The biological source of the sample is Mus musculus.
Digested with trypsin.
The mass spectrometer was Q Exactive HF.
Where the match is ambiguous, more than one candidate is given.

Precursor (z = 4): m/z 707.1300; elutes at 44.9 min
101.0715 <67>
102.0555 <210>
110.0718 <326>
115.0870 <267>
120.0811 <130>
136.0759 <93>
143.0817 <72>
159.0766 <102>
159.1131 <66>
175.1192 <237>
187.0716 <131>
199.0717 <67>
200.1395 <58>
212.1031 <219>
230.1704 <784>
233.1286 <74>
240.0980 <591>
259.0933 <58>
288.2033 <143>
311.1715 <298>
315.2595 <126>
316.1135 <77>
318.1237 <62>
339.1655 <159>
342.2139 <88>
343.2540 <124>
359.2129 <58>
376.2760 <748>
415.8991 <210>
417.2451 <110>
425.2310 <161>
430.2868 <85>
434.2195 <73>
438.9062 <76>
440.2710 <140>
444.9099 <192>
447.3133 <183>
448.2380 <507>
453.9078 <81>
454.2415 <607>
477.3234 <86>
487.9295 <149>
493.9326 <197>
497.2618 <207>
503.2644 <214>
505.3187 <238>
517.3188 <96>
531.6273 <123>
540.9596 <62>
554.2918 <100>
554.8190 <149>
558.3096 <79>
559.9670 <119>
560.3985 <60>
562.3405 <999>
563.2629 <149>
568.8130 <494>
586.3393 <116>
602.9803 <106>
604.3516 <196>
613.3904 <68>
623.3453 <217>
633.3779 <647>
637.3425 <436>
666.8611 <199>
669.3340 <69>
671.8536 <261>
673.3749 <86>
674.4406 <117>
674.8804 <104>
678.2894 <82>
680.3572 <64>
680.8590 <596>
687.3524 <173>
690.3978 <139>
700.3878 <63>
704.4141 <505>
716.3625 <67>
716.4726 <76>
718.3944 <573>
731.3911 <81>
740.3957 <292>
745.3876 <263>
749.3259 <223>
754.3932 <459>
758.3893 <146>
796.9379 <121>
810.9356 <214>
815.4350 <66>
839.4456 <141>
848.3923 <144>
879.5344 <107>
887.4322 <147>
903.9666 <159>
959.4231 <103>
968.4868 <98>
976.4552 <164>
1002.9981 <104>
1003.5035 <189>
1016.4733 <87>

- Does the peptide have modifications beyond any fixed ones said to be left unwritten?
  Yes. The peptide carries the following: a TMT 6/10/11-plex tag on the N-terminus, a TMT 6/10/11-plex tag on K2, carbamidomethylation on C5 and a TMT 6/10/11-plex tag on K19.

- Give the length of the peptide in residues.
  A total of 19 residues.

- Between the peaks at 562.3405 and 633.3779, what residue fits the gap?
  A difference of 71.0374 is observed; it matches alanine (A), residue mass 71.0371.

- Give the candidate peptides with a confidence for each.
  (+229.16)-EK(+229.16)YPC(+57.02)HSFIGEESVAAGEK(+229.16) (0.99)

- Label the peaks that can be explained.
  102.0555 [imm. E], 110.0718 [imm. H], 115.0870 [int AA-CO], 120.0811 [imm. F], 136.0759 [imm. Y], 143.0817 [int AA], 159.0766 [int GE-CO], 187.0716 [int GE], 230.1704 [cleaved tag], 259.0933 [int EE], 316.1135 [int GEE], 359.2129 [b1], 376.2760 [y1], 425.2310 [b6^3], 440.2710 [b3^2], 454.2415 [b7^3], 503.2644 [b8^3], 505.3187 [y2], 540.9596 [b9^3], 559.9670 [b10^3], 562.3405 [y3], 568.8130 [b5^2], 602.9803 [b11^3], 633.3779 [y4], 637.3425 [b6^2], 671.8536 [b7-H2O^2], 680.8590 [b7^2], 704.4141 [y5], 716.4726 [b2], 745.3876 [b8-H2O^2], 754.3932 [b8^2], 810.9356 [b9^2], 839.4456 [b10^2], 879.5344 [b3], 903.9666 [b11^2], 968.4868 [b12^2], 1002.9981 [b13-H2O^2], 1003.5035 [b13-H2O^2 13C]

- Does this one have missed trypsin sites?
  1, located after K2.

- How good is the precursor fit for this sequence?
  Referenced to the computed m/z of 707.1241, the error is +8.3 ppm.